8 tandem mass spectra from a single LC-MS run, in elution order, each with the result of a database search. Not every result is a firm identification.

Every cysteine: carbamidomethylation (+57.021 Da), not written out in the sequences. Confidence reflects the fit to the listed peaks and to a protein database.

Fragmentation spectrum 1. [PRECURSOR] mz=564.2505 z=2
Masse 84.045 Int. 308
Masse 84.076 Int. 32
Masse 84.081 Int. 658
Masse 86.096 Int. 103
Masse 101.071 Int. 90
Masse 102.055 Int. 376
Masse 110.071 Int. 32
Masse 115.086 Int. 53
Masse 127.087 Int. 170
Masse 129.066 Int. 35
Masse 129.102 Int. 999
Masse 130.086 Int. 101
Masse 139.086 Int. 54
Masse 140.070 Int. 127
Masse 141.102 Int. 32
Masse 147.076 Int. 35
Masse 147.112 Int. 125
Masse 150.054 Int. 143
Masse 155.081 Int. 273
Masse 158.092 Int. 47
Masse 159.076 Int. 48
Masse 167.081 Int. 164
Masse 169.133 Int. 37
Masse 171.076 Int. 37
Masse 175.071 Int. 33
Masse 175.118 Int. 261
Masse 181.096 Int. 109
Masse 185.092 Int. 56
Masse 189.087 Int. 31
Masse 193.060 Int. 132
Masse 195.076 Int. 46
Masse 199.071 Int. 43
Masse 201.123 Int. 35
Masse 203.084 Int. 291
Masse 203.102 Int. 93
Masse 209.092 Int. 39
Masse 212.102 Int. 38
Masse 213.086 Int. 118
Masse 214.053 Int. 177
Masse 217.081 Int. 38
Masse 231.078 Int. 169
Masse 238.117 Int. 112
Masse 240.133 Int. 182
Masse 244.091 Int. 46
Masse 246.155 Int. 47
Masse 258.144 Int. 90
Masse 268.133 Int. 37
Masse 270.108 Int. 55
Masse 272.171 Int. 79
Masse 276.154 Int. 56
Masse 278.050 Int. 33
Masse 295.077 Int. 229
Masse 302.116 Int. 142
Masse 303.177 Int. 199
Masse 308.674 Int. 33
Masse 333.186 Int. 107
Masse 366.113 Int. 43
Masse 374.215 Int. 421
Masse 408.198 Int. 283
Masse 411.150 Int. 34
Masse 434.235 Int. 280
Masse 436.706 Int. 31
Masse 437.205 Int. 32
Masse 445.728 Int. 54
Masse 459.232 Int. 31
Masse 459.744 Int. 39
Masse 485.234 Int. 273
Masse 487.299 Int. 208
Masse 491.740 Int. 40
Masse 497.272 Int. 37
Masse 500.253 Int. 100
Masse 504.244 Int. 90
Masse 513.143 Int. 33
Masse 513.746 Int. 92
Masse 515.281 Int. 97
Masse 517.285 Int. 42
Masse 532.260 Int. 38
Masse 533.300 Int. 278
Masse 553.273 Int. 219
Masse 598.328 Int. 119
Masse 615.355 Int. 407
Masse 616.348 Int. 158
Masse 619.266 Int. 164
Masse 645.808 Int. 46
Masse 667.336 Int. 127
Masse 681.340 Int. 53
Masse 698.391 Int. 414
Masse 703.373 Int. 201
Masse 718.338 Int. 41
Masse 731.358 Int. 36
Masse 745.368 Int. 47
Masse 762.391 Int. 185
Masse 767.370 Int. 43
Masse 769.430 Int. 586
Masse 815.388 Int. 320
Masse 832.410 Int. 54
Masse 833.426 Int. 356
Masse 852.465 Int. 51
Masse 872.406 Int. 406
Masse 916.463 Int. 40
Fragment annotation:
175.118 y1
246.155 y2
303.177 y3
374.215 y4
487.299 y5
615.355 y6
762.391 y7
833.426 y8
295.077 b2
366.113 b3
158.092 y1-NH3
598.328 y6-NH3
698.391 y7-CH4SO
745.368 y7-NH3
769.430 y8-CH4SO
84.045 Imm-Q-NH3
86.096 Imm-L/I
101.071 Imm-Q
Top hit: MM[Dioxidation]AM[Oxidation]QIAGAR [0.80] / M[Dioxidation]MAM[Oxidation]QIAGAR [0.10]

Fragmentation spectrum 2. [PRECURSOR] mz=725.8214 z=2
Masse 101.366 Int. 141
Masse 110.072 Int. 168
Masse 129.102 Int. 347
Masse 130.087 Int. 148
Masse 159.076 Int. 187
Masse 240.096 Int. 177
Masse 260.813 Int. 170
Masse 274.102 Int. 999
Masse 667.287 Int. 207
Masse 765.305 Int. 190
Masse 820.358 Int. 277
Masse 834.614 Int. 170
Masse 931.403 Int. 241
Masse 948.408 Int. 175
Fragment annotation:
820.358 y7
948.408 y8
159.076 b2
274.102 b3
129.102 y1-H2O
130.087 y1-NH3
931.403 y8-NH3
Top hit: SADVEQATDEQEK with an M+1 precursor [0.90]

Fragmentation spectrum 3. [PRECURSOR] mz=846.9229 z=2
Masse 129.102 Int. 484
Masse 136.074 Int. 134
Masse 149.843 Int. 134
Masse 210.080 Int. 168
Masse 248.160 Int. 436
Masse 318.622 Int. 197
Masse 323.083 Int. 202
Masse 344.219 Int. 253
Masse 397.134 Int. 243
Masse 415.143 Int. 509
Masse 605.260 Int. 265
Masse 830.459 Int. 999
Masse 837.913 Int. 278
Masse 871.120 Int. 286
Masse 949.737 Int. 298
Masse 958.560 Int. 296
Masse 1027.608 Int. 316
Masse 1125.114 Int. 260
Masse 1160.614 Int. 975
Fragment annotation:
248.160 y2
830.459 y8
958.560 y9
1160.614 y11
129.102 y1-H2O
415.143 b4-H2O
837.913 prec-NH3(2+)
Top hit: EDTSVSDKPSAVEVTK with an M+1 precursor [0.90]

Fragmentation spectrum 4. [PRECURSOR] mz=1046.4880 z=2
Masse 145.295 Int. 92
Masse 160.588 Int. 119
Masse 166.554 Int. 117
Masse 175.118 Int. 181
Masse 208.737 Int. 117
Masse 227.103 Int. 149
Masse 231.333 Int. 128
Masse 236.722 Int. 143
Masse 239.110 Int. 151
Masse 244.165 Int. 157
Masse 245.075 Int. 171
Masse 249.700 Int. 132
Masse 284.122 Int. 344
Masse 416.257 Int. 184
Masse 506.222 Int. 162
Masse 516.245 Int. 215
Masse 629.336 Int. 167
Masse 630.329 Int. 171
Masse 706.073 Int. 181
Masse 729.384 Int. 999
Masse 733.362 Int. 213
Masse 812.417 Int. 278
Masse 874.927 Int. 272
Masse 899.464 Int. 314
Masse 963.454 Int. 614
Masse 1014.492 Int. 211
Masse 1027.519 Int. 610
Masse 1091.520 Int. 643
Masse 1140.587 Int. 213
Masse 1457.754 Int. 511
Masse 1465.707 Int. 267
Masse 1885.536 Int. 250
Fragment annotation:
175.118 y1
416.257 y3
729.384 y6
963.454 y8
1091.520 y9
245.075 b2
812.417 y7-CH4SO
1140.587 y10-CH4SO
284.122 PEG internal
Top hit: EDVPEGPYIQSM[Oxidation]PSEQIR with an M+1 precursor [0.90]

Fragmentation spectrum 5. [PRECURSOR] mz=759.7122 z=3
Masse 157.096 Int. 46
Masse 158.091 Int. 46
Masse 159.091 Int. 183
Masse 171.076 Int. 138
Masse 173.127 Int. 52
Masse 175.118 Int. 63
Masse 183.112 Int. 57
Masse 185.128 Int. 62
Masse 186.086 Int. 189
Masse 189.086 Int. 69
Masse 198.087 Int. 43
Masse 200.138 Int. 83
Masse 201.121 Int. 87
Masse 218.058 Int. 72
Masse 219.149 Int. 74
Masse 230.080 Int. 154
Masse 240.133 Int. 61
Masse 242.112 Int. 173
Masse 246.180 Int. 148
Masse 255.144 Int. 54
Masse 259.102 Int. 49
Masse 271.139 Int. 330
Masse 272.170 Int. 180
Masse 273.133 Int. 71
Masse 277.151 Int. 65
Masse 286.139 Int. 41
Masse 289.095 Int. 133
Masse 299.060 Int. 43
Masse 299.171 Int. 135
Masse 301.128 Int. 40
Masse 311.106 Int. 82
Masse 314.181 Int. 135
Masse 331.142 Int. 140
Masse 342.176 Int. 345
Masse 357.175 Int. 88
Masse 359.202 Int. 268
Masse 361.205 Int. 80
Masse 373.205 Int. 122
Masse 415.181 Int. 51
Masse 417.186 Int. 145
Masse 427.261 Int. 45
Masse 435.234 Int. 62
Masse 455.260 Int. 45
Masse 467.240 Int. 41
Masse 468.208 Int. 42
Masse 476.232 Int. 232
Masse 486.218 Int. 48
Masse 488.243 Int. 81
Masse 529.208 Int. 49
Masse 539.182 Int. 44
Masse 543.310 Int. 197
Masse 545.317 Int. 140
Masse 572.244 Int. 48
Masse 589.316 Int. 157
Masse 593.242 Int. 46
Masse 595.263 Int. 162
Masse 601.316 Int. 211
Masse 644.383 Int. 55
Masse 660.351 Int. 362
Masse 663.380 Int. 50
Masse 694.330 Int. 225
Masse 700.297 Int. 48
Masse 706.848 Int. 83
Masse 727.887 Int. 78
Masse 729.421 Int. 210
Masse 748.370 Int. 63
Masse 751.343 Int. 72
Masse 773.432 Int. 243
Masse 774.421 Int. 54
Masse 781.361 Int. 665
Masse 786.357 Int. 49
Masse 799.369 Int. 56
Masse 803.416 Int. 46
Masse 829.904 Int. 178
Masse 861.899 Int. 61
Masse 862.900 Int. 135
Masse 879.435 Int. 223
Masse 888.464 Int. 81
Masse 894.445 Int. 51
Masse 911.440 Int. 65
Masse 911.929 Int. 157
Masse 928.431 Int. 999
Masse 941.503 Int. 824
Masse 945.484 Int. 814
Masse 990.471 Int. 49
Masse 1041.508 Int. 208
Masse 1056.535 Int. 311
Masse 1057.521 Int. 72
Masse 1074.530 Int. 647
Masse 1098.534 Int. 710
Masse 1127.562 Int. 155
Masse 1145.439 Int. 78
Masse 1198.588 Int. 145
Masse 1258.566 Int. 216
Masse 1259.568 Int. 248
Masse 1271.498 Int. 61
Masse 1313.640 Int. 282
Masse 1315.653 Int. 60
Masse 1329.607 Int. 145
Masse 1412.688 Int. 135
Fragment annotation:
175.118 y1
359.202 y3
488.243 y4
729.421 y6
941.503 y8
1056.535 y9
1127.562 y10
1198.588 y11
1313.640 y12
1412.688 y13
706.848 y13(2+)
861.899 y15(2+)
911.440 y16(2+)
157.096 b2
271.139 b3
342.176 b4
455.260 b5
158.091 y1-NH3
829.904 y15-CH4SO(2+)
879.435 y16-CH4SO(2+)
945.484 b9-H2O
314.181 a4
427.261 a5
286.139 VDA internal
299.171 NAI internal
357.175 VDAA internal
Top hit: GVNAIVYM[Oxidation]VDAADPDKIEPSR with an M+1 precursor [0.95]

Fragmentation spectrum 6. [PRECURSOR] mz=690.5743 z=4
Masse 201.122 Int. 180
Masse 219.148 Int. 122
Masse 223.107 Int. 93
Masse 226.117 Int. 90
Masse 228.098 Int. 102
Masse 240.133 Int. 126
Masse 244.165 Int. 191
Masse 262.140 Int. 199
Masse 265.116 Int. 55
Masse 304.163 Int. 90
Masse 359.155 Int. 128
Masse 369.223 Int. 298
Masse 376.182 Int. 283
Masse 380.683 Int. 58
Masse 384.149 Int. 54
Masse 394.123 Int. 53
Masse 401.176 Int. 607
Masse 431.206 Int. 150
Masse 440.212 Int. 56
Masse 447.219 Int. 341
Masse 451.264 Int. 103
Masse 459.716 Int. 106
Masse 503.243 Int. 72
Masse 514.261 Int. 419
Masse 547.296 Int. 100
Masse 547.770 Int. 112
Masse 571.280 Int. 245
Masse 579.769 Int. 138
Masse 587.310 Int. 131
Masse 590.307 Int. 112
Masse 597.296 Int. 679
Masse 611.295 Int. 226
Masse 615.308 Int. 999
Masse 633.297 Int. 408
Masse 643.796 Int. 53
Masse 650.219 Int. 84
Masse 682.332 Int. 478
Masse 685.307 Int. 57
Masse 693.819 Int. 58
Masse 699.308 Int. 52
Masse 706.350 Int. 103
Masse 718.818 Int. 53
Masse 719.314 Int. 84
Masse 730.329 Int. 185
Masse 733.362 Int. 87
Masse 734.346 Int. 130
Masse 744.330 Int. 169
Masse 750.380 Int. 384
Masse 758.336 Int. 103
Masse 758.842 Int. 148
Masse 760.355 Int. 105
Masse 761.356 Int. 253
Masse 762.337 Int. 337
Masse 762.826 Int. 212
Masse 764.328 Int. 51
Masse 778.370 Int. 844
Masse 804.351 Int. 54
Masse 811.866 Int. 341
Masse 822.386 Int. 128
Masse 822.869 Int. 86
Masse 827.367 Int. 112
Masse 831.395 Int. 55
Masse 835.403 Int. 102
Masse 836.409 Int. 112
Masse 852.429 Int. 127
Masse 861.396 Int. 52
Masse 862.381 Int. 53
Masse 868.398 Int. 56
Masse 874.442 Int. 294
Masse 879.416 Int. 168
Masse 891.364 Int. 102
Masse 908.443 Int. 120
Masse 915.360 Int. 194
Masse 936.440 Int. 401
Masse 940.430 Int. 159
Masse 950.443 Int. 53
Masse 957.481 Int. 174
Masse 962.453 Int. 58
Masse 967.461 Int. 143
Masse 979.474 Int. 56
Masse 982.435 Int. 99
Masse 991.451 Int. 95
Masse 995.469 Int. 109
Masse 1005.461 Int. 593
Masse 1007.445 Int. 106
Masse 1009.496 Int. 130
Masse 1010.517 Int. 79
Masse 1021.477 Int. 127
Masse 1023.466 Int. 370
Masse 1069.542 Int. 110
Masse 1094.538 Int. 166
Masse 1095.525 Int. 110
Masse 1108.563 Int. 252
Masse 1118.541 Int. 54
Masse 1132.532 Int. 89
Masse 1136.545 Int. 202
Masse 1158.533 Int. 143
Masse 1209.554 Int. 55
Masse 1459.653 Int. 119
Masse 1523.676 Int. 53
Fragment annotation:
262.140 y2
376.182 y3
447.219 y4
633.297 y5
761.356 y6
874.442 y7
1021.477 y8
1158.533 y9
579.769 y9(2+)
718.818 y11(2+)
762.337 y12(2+)
811.866 y13(2+)
868.398 y14(2+)
940.430 y16(2+)
401.176 b3
514.261 b4
615.308 b5
778.370 b6
879.416 b7
440.212 b7(2+)
936.440 b8
1023.466 b9
1136.545 b10
359.155 y3-NH3
744.330 y6-NH3
957.481 y8-CH4SO
1094.538 y9-CH4SO
547.770 y9-CH4SO(2+)
1209.554 y10-CH4SO
1459.653 y12-CH4SO
730.329 y12-CH4SO(2+)
836.409 y14-CH4SO(2+)
982.435 y17-NH3(2+)
384.149 b3-NH3
597.296 b5-H2O
760.355 b6-H2O
380.683 b6-H2O(2+)
862.381 b7-NH3
431.206 b7-H2O(2+)
459.716 b8-H2O(2+)
1005.461 b9-H2O
1118.541 b10-H2O
587.310 a5
750.380 a6
908.443 a8
1108.563 a10
201.122 SL internal
265.116 TY internal
719.314 y11(2+) isotope
Top hit: REDLTYTGSLVSYDHM[Oxidation]IQWANDK with an M+1 precursor [0.99]

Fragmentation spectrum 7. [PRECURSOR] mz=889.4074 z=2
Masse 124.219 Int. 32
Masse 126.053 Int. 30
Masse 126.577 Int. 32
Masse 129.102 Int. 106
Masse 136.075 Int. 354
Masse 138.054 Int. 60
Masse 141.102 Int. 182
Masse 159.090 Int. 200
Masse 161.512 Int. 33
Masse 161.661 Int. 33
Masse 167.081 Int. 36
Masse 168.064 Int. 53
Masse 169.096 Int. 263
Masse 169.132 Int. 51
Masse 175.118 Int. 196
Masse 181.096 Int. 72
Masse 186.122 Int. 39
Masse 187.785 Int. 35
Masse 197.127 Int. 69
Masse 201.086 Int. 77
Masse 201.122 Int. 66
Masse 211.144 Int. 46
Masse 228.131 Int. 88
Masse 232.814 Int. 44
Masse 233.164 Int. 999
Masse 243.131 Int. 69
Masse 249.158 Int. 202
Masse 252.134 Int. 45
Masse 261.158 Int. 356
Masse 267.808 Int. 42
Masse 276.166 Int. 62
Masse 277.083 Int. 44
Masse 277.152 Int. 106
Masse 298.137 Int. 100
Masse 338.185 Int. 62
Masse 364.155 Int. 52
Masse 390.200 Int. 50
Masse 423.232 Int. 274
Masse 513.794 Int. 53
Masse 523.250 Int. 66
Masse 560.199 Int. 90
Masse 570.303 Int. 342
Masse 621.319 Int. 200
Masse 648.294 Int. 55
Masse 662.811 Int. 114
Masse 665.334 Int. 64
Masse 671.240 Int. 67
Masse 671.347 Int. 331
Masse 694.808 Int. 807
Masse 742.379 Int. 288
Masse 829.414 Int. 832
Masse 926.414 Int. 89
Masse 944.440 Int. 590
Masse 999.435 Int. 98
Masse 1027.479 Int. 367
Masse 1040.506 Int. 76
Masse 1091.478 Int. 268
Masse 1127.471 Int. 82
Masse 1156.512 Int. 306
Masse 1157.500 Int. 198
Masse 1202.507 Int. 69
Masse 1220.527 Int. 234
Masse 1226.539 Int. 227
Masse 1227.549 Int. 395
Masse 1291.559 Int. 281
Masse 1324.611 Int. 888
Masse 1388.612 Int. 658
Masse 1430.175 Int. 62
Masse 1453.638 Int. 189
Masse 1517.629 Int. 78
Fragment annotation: -
Top hit: no confident match

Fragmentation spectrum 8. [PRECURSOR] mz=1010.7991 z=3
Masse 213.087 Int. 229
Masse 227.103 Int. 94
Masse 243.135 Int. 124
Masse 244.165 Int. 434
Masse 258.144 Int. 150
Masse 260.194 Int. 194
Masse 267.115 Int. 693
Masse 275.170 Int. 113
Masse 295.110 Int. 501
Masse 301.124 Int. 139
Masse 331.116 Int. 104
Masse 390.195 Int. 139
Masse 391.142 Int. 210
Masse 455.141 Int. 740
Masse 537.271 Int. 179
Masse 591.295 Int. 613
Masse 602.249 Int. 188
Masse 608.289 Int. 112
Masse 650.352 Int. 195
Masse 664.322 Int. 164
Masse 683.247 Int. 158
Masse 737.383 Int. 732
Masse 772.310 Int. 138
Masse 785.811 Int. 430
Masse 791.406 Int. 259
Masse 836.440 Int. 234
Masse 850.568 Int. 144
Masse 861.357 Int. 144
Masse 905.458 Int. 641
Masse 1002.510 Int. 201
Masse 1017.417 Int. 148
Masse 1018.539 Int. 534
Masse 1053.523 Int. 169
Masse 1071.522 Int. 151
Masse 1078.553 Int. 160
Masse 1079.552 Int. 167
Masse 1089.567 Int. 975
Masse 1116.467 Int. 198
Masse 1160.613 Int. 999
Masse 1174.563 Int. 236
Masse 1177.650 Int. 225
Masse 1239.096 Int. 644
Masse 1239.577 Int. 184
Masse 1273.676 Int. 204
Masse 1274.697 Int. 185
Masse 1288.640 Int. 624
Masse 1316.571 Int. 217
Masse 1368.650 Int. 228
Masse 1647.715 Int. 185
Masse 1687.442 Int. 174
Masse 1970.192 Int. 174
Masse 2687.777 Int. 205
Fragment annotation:
260.194 y2
591.295 y5
791.406 y7
905.458 y8
1018.539 y9
1089.567 y10
1160.613 y11
1273.676 y12
1174.563 y20(2+)
1239.096 y21(2+)
1288.640 y22(2+)
1368.650 y23(2+)
295.110 b2
455.141 b3
683.247 b5
391.142 b3-CH4SO
267.115 a2
243.135 EL internal
Top hit: M[Oxidation]FCVESQ[Deamidated]EEREEWIAAINSISDELK [0.50] / M[Oxidation]FCVESQEEREEWIAAINSISDELK with an M+1 precursor [0.05]

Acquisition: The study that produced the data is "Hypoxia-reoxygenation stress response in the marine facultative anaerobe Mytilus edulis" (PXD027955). Derived from Mytilus edulis. Enzyme used for proteolysis: trypsin. The mass spectrometer was Q Exactive.